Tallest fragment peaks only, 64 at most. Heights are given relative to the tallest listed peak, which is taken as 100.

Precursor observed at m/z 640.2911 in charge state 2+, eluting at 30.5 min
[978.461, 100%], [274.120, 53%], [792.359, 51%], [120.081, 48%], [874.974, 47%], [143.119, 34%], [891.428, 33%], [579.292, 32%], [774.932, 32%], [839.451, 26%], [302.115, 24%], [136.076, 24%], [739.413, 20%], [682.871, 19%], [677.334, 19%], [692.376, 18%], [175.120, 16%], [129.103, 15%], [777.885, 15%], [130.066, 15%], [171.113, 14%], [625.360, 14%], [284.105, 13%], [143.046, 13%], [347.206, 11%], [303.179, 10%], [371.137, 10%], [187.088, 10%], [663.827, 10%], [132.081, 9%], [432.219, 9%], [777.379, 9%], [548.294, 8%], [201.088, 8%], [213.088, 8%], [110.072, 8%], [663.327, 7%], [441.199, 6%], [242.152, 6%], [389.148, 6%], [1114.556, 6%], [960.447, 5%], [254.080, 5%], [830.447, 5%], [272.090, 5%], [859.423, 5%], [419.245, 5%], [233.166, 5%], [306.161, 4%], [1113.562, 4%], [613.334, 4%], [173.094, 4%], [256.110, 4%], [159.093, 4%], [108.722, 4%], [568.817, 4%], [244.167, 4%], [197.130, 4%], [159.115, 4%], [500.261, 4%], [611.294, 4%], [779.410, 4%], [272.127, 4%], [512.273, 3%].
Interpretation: DWSVDEELMR, 0.99
Theoretical neutral mass: 1278.5551 Da
Precursor mass error: +9.8 ppm
Bonds covered: 8 of 9
Protein match: UDP-N-acetylglucosamine 1-carboxyvinyltransferase (murA, A0A8S0Y4E0)
Residues: 82-91
Protein's organism: Acididesulfobacillus acetoxydans
Observed mass: 1278.568 Da
Residues whose order the peaks leave open: D1-W2
Fragment annotation: 978.461 is y8, 274.120 is a2, 792.359 is y6, 891.428 is y7, 302.115 is b2, 677.334 is y5, 175.120 is y1, 284.105 is b2-H2O, 371.137 is b3-H2O, 548.294 is y4, 389.148 is b3, 960.447 is y8-H2O, 419.245 is y3, 306.161 is y2, 159.093 is Imm-W
Probable co-eluting peptide: LVREDKEENPDIDYFLFEQR/4 at m/z 639.57, with 303.179 is y2, 432.219 is y3, 579.292 is y4, 613.334 is b5, 692.376 is y5, 1113.562 is b9

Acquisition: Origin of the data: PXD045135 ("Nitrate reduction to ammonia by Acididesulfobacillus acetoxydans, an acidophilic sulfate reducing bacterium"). The analysed material came from Acididesulfobacillus acetoxydans. Sample conditions: strain: DSM 29876; material: cells; medium: anoxic basal medium with glycerol and yeast extract; time: mid-exponential phase; treatment: nitrate as electron acceptor (20 mM nitrate). Cleavage enzyme: trypsin. Instrument: Orbitrap Exploris 480; fragmentation: HCD.